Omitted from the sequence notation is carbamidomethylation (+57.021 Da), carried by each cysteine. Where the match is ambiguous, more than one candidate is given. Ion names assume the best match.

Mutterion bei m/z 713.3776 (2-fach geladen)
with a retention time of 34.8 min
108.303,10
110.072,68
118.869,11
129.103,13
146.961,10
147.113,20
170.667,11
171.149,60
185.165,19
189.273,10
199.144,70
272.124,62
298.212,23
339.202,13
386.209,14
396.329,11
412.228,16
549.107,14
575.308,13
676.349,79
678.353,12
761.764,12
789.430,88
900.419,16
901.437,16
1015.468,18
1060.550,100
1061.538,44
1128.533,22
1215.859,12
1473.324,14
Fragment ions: {"110.072": "imm. H", "129.103": "y1-18", "147.113": "y1", "171.149": "a2", "199.144": "b2", "298.212": "b3", "412.228": "y3", "900.419": "y7", "901.437": "b8", "1015.468": "y8", "1128.533": "y9"}
Likeliest peptide: VVVLDSCQIHQK - very high
PTMs: only the fixed ones | Intensity explained: 38% | Bonds covered: 7 of 11 | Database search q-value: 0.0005 | Measured neutral mass: 1424.741 Da | Stretches of unproven order: S6-Q8, H10-Q11

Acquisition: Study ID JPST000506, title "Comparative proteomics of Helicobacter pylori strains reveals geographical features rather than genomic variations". The sample: organism: Helicobacter pylori. Digestion was done with trypsin.